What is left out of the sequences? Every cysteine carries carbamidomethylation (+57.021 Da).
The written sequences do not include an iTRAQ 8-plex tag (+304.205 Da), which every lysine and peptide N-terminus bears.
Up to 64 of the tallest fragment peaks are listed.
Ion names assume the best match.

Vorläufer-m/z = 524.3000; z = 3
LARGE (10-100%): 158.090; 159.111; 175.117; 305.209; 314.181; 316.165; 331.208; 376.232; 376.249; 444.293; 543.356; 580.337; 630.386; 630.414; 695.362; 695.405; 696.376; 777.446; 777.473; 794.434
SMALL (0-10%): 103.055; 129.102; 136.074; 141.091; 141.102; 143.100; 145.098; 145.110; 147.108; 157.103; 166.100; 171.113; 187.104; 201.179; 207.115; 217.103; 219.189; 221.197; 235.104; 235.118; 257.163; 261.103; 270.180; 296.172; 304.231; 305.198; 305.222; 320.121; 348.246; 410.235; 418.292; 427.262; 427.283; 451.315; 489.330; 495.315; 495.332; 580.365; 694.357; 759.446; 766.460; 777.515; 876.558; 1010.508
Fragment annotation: y1 +R = 175.12 | y3 +GV = 331.21 | y4 +I = 444.29 | y5 +V = 543.36 | y6 +S = 630.39 | y7 +F = 777.47 | b1 +A = 376.25 | b3 +FG = 580.34 | b4 +D = 695.36 | b5 +V = 794.43 | y1-NH3 = 158.09 | y2-NH3 = 257.16 | y3-NH3 = 314.18 | y4-NH3 = 427.26 | y7-H2O = 759.45 | b7-H2O = 1010.51 | a2 = 495.32 | internal-IG = 171.11 | internal-FS = 235.10 | internal-VIG = 270.18 | internal-FGD = 320.12 | tag ion = 305.21
First choice: AFGDVFSVIGVR - confident, 99%
Mods: only the fixed ones | Molecular formula: C66[13C]7H115N18[15N]O19 | Theoretical neutral mass: 1569.8822 Da | Share of listed intensity explained: 60% | Bond coverage: 9 of 11 | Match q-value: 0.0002 | Organism: Felis catus | Observed mass: 1569.878 Da

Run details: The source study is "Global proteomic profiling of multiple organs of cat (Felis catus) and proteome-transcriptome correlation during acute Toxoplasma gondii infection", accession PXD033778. Biological source: Felis catus. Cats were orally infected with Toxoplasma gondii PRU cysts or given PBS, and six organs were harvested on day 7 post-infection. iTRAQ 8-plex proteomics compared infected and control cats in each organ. Digestion was done with trypsin. For these measurements the instrument was TripleTOF 5600.